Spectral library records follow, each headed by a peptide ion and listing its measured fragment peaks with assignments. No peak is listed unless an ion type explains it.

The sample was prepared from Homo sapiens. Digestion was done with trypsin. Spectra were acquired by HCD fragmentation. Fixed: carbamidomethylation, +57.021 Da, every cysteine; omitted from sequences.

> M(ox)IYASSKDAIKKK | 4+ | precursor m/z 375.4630
<peaks>
(104.053, 410) <M immonium>
(129.103, 1000) <y_1-H2O>
(130.086, 145) <y_1-NH3>
(136.076, 468) <Y immonium>
(147.113, 186) <y_1>
(233.132, 47) <a_2>
(257.197, 113) <y_2-H2O>
(275.208, 144) <y_2>
(294.216, 57) <y_5 2+>
(359.221, 45) <y_10 3+>
(359.464, 143) <precursor-CH4SO 4+>
(359.714, 123) <precursor-CH4SO 4+ iso1>
(385.291, 36) <y_3-H2O>
(403.303, 114) <y_3>
(413.575, 44) <y_11 3+>
(415.776, 42) <y_7 2+>
(459.294, 84) <y_8 2+>
(493.804, 70) <y_9-H2O 2+>
(502.809, 262) <y_9 2+>
(529.323, 133) <y_10-H2O 2+>
(538.328, 406) <y_10 2+>
(587.425, 42) <y_5>
(702.451, 90) <y_6>
(830.544, 33) <y_7>
</peaks>
Confidence in the match: 99%